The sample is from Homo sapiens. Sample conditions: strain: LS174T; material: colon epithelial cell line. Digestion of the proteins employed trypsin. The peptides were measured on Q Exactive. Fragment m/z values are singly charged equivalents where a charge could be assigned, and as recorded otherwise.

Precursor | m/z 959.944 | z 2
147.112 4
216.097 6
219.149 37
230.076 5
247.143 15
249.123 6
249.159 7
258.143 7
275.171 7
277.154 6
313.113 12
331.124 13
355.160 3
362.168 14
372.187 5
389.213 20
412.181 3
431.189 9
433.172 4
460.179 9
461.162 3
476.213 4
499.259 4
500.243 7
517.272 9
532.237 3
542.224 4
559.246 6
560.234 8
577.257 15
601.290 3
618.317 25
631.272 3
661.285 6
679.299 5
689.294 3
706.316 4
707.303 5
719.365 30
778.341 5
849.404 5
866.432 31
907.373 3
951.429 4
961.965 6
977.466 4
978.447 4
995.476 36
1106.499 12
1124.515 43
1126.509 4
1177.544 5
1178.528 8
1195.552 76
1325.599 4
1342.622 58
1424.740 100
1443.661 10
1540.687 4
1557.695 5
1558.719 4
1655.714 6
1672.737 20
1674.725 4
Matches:
  FVDNTFAEEFTTQNQK	near certain
Modifications: none
Elemental formula: C85H123N21O30
Theoretical neutral mass: 1917.8745 Da
Intensity explained: 76%
Cleavages seen: 14 of 15
From protein: LIM domain and actin-binding protein 1 (LIMA1, Q9UHB6)
Taxon: Homo sapiens
Residues the ladder does not order: F1-V2
Identified fragments: 147.112 y1; 275.171 y2; 389.213 y3; 517.272 y4; 618.317 y5; 719.365 y6; 866.432 y7; 995.476 y8; 1124.515 y9; 1195.552 y10; 1342.622 y11; 1443.661 y12; 1557.695 y13; 1672.737 y14; 247.143 b2; 362.168 b3; 476.213 b4; 577.257 b5; 258.143 y2-17; 372.187 y3-17; 499.259 y4-18; 500.243 y4-17; 601.290 y5-17; 849.404 y7-17; 977.466 y8-18; 978.447 y8-17; 1106.499 y9-18; 1177.544 y10-18; 1178.528 y10-17; 1325.599 y11-17; 1540.687 y13-17; 1655.714 y14-17; 559.246 b5-18; 560.234 b5-17; 706.316 b6-18; 707.303 b6-17; 778.341 b7-17; 907.373 b8-17; 219.149 a2; 951.429 prec-17(2+); 216.097 internal NT; 230.076 internal DN; 249.123 internal TF; 313.113 internal DNT-18; 331.124 internal DNT